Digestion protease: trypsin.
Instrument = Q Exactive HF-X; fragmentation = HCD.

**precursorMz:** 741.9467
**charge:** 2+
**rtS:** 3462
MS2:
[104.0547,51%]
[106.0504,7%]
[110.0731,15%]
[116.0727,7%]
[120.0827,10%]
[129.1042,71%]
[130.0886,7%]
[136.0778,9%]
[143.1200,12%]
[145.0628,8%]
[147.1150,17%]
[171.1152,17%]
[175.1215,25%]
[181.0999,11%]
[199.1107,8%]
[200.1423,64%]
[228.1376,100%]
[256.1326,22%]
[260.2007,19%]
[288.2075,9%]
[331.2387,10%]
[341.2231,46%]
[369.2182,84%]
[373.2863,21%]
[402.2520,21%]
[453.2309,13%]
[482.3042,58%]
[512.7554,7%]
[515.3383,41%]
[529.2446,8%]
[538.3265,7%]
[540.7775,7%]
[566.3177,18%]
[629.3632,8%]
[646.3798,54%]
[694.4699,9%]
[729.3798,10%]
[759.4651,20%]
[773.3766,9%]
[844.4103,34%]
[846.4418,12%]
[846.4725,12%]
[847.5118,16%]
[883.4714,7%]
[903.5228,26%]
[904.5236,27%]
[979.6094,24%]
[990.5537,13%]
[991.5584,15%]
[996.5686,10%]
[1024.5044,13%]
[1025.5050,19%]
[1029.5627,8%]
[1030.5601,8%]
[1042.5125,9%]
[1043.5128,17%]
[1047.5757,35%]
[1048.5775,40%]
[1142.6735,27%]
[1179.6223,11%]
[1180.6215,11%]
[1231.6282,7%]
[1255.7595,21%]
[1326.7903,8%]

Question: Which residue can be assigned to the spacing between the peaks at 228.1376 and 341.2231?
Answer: The separation is 113.0855, consistent with leucine or isoleucine (L/I) at residue mass 113.0841.

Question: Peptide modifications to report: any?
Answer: Yes, the peptide bears carbamidomethylation on the N-terminus.

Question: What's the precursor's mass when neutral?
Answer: Applying (m/z − 1.00728) × 2 yields 1481.879 Da.

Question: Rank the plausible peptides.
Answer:
1. (+57.02)-VALYGIDHLIALK (very likely, 85%)

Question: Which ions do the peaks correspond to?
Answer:
- imm. H, 110.0731
- a1, 129.1042
- y1-17, 130.0886
- imm. Y, 136.0778
- y1, 147.1150
- a2, 200.1423
- b2, 228.1376
- y2, 260.2007
- y3, 331.2387
- b3, 341.2231
- y6, 694.4699
- y9, 979.6094
- y10, 1142.6735
- y11, 1255.7595
- y12, 1326.7903

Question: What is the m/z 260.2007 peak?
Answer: Ion: y2. m/z: 260.2007. Corresponds to the last 2 residues (LK), charge 1+.

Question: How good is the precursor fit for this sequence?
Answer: Taking 741.9376 as the calculated m/z, the error equals +12.3 ppm.

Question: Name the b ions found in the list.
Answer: b2 and b3.